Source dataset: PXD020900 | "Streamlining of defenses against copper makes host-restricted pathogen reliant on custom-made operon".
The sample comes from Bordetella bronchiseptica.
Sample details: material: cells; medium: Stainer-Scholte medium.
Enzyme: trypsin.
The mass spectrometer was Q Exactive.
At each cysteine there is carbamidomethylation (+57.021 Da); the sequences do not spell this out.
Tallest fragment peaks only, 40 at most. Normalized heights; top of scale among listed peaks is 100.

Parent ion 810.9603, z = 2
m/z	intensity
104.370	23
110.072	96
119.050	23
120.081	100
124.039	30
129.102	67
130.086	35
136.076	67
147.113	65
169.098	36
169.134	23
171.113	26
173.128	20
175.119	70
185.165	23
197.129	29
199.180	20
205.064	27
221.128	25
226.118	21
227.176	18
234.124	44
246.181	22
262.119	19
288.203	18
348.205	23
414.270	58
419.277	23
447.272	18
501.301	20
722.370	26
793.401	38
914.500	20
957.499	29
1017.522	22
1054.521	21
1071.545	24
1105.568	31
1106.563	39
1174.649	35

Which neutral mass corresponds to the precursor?
Applying (m/z − 1.00728) × 2 yields 1619.906 Da.

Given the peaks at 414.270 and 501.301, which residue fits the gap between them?
Spacing 87.031 -> serine (S), residue mass 87.032.

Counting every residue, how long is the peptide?
Residue count: 15.

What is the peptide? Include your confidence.
VPLHFINAEVSPAVK [0.99]

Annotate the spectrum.
110.072: imm(H), 120.081: imm(F), 129.102: y(1)-18, 130.086: y(1)-17, 147.113: y(1), 169.134: a(2), 197.129: b(2), 246.181: y(2), 348.205: internal-PLH, 414.270: y(4), 419.277: a(4), 447.272: b(4), 501.301: y(5), 914.500: y(9), 1174.649: y(11)

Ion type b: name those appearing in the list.
b2 and b4.

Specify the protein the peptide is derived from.
Large ribosomal subunit protein bL25 (rplY, Q7WNY3), residues 104 to 118.